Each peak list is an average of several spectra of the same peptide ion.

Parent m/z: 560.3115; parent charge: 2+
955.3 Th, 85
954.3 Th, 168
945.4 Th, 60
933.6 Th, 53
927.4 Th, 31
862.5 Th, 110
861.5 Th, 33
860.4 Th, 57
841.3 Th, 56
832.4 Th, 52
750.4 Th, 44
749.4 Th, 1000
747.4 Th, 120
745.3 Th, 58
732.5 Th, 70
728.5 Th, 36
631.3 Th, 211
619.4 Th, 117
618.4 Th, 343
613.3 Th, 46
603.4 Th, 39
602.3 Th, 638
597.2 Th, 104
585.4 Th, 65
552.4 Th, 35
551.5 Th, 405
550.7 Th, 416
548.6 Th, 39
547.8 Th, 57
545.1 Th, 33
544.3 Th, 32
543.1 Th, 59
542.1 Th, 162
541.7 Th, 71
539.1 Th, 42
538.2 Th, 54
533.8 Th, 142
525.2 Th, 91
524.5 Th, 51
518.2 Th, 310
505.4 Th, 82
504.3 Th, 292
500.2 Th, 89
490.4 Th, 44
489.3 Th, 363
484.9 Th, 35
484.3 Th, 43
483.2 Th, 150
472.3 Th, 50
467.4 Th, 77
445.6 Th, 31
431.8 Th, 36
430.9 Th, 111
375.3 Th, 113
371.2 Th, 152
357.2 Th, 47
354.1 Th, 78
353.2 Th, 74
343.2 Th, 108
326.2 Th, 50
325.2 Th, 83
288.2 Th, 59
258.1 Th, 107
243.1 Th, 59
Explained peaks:
288.2,y(2)
375.3,y(3)
489.3,y(4)
602.3,y(5)
749.4,y(6)
862.5,y(7)
933.6,y(8)
467.4,y(8)²⁺
258.1,b(3)
371.2,b(4)
518.2,b(5)
631.3,b(6)
745.3,b(7)
832.4,b(8)
945.4,b(9)
357.2,y(3)-H2O
472.3,y(4)-NH3
585.4,y(5)-NH3
353.2,b(4)-H2O
500.2,b(5)-H2O
613.3,b(6)-H2O
927.4,b(9)-H2O
343.2,a(4)
490.4,y(4) 13C
750.4,y(6) 13C
Best match: ADALFINSIR - 0.99
Modified residues: none
Backbone bonds with an ion: 8 of 9

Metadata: Species sampled: Schizosaccharomyces pombe. The spectra were recorded with CID fragmentation. Fragments were measured at unit resolution, so match them within 0.5 m/z.